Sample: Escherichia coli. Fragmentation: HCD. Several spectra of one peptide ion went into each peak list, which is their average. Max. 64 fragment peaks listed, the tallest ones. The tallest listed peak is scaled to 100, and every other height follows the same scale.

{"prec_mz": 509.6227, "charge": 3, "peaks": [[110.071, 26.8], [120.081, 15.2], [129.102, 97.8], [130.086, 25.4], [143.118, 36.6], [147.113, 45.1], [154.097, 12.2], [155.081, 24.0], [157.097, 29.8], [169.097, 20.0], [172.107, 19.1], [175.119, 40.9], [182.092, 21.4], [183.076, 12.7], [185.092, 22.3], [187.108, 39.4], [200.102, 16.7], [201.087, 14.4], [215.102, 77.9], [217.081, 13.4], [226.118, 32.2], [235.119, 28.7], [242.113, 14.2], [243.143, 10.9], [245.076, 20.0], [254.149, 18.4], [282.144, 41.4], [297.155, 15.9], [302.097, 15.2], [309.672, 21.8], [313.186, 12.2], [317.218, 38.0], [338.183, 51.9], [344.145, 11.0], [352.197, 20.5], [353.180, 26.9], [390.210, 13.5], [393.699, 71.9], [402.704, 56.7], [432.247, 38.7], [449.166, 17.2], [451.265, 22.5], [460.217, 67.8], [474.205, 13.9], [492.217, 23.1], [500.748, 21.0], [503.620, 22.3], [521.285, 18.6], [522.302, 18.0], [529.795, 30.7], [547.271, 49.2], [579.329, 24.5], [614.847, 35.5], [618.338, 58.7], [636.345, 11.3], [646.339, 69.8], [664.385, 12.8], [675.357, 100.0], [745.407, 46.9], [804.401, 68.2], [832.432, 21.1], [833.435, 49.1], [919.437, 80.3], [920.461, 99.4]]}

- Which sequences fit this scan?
  QAVAVANKVVN[Deamidated]DGIK (0.99)

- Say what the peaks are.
  y1-H2O+ 129.102, y1-NH3+ 130.086, y1+ 147.113, a2+ 172.107, b2-H2O+ 182.092, b2-NH3+ 183.076, b2+ 200.102, b3-NH3+ 282.144, y3+ 317.218, b4-H2O+ 352.197, b4-NH3+ 353.180, y4+ 432.247, b5-H2O+ 451.265, prec-H2O+++ 503.620, y10-NH3++ 521.285, b6-H2O+ 522.302, y10++ 529.795, y5+ 547.271, y11++ 579.329, y12++ 614.847, b7-H2O+ 636.345, y6+ 646.339, y13++ 664.385, y7+ 745.407

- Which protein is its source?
  Leu/Ile/Val-binding protein (livJ, P0AD96), residues 80 to 94.

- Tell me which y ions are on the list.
  y1, y3, y4, y5, y6, y7, y10, y11, y12 and y13.

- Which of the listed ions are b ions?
  b2.

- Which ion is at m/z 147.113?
  You are looking at y1+ at m/z 147.113, which corresponds to the last residue (K), charge 1+.